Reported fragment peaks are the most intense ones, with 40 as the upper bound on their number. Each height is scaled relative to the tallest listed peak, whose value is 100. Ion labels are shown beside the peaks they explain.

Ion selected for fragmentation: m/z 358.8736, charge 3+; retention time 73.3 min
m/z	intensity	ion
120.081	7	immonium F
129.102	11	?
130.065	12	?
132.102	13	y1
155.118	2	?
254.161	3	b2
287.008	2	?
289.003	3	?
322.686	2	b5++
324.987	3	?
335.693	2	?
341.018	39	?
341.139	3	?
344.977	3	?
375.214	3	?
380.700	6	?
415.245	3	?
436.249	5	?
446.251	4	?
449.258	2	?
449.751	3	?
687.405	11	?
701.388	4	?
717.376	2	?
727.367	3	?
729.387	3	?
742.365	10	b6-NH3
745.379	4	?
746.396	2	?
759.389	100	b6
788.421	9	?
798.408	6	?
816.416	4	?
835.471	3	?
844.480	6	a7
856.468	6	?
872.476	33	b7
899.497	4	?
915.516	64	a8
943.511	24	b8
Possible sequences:
1) RPSFRDLAL (secure, 98%)
Mods: none
Elemental formula: C48H79N15O13
Theoretical neutral mass: 1073.5982 Da
Precursor mass error: +0.7 ppm
Bond coverage: 5 of 8
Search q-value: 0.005
Taxon: Homo sapiens
Order taken from the database: R1-P2, S3-R5

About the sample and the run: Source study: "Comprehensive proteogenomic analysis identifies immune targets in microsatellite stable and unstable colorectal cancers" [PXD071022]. Taxonomy: Homo sapiens. Recorded for this sample: material: primary tumor tissue (colon); clinical group: colorectal adenocarcinoma; extract: HLA class I peptides (W6/32 immunoprecipitation). The peptides under study were measured in the absence of a protease digestion step. Acquisition was done on Orbitrap Ascend.